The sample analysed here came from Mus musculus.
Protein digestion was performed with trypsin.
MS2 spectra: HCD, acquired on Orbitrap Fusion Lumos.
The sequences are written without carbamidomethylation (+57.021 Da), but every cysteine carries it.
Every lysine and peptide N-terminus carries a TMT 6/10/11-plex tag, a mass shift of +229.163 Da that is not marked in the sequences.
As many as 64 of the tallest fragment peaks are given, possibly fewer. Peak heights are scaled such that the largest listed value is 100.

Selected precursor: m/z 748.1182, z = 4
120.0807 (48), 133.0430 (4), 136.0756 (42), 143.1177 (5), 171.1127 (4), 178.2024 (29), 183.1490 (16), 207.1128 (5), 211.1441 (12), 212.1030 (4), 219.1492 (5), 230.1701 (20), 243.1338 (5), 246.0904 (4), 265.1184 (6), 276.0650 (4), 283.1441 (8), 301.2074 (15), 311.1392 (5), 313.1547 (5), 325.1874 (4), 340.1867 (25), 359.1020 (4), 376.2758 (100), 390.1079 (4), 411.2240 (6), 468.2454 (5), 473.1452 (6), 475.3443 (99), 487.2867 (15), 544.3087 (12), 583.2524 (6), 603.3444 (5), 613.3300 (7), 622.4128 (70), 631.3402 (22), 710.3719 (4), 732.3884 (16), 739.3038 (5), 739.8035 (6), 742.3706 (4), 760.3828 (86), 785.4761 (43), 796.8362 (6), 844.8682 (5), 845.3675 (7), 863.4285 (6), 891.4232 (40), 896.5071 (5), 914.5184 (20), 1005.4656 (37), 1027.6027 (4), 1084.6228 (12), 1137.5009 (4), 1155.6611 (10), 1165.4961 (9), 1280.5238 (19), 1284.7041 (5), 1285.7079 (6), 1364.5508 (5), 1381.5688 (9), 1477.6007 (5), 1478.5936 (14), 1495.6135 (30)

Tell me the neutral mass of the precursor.
M = (m/z − 1.00728) × 4 = 2988.444 Da.

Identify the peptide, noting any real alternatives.
AWGSEMNCDTNPLEAGLEYFVK
ID confidence: secure, 99%

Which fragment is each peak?
376.2758 (y1), 475.3443 (y2), 622.4128 (y3), 785.4761 (y4), 914.5184 (y5), 1027.6027 (y6), 1084.6228 (y7), 1155.6611 (y8), 1284.7041 (y9), 301.2074 (b1), 487.2867 (b2), 544.3087 (b3), 631.3402 (b4), 760.3828 (b5), 891.4232 (b6), 1005.4656 (b7), 1165.4961 (b8), 1280.5238 (b9), 1381.5688 (b10), 1495.6135 (b11), 896.5071 (y5-H2O), 613.3300 (b4-H2O), 742.3706 (b5-H2O), 1364.5508 (b10-NH3), 1477.6007 (b11-H2O), 1478.5936 (b11-NH3), 603.3444 (a4), 732.3884 (a5), 863.4285 (a6), 1137.5009 (a8), 143.1177 (internal GL-CO), 171.1127 (internal GL), 183.1490 (internal PL-CO), 211.1441 (internal PL), 212.1030 (internal NP), 243.1338 (internal LE), 246.0904 (internal MN), 276.0650 (internal CD), 283.1441 (internal YF-CO), 311.1392 (internal YF), 325.1874 (internal NPL), 340.1867 (internal PLE), 390.1079 (internal NCD), 411.2240 (internal PLEA), 468.2454 (internal PLEAG), 120.0807 (imm F), 133.0430 (imm C(cam)), 136.0756 (imm Y), 230.1701 (whole tag), 1285.7079 (y9 iso1)

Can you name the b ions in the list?
b1, b2, b3, b4, b5, b6, b7, b8, b9, b10 and b11.

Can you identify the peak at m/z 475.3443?
You are looking at y2 at m/z 475.3443, which corresponds to the last 2 residues (VK), charge 1+.